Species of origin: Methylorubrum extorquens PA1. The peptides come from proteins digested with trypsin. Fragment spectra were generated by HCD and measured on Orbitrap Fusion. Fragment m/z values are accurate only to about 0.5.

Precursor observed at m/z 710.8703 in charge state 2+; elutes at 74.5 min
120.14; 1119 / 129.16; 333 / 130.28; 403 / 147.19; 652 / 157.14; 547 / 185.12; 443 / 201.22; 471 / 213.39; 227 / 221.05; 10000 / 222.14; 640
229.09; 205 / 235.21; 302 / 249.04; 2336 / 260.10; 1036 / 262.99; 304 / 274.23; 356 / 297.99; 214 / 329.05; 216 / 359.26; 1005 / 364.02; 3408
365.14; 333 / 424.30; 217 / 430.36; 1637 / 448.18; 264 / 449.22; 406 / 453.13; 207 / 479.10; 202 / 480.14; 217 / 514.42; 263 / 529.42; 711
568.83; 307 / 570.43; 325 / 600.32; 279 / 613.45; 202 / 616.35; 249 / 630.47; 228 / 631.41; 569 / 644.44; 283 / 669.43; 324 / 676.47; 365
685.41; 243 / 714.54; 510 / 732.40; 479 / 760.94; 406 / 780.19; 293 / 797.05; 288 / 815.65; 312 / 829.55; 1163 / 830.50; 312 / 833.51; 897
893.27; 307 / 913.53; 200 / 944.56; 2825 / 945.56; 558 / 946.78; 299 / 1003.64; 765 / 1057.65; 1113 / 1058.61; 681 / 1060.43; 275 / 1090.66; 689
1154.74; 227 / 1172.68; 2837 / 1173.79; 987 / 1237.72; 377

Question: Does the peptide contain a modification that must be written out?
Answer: No, there is none to report.

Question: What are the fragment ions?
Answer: 147.19: y1 +K; 260.10: y2 +L; 359.26: y3 +V; 430.36: y4 +A; 529.42: y5 +V; 714.54: y7 +NA; 829.55: y8 +D; 944.56: y9 +D; 1057.65: y10 +L; 1172.68: y11 +D; 249.04: b2 +TF; 364.02: b3 +D; 129.16: y1-H2O; 1154.74: y11-H2O; 221.05: a2; 449.22: a4; 120.14: F immonium; 365.14: b3 M+1; 830.50: y8 M+1; 945.56: y9 M+1; 1058.61: y10 M+1; 1173.79: y11 M+1

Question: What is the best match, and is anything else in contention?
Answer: TFDLDDNAVAVLK
Est. probability: 99%

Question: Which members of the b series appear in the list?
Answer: b2 and b3.

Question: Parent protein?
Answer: Pyrroloquinoline-quinone synthase (pqqCD, A0A2N9ATT5), residues 315 to 327; it is shared, with other genes numbering 2.